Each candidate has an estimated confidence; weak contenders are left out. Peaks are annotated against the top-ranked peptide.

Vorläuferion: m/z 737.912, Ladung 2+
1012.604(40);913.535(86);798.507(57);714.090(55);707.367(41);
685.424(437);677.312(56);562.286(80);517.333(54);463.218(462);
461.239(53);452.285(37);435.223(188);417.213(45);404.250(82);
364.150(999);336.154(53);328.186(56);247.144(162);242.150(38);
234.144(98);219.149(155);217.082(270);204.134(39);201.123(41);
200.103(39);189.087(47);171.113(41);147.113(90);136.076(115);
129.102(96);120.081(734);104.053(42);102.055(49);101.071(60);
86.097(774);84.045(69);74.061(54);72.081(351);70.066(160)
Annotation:
  147.113 y1
  234.144 y2
  404.250 y4
  517.333 y5
  685.424 y7
  798.507 y8
  913.535 y9
  1012.604 y10
  217.082 b2
  364.150 b3
  463.218 b4
  562.286 b5
  677.312 b6
  129.102 y1-H2O
  74.061 a1
  189.087 a2
  336.154 a3
  435.223 a4
  171.113 LG internal
  201.123 IS internal
  219.149 FV-CO internal
  242.150 ALG internal
  247.144 FV internal
  328.186 VDI internal
  452.285 PALGI internal
  461.239 DFVV internal
  70.066 P immonium
  72.081 V immonium
  86.097 L/I immonium
  120.081 F immonium
Peptide call: TDFVVDIPALGISK
Match confidence: almost certain
Molecular formula: C68H111N15O21 | Explained intensity: 91% | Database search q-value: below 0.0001 | From protein: Uncharacterized protein (CNAG_06733, J9VI49) | Taxon: Cryptococcus neoformans | Precursor neutral mass: 1473.809 Da

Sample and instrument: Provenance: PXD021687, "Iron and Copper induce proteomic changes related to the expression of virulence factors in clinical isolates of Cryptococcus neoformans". This sample is of Cryptococcus neoformans VNI origin. Recorded for this sample: strain: clinical isolate 2807 (VNI); material: cytoplasmic protein extract of yeast cells; medium: minimal medium. Digestion protease: trypsin. The data come from Q Exactive HF.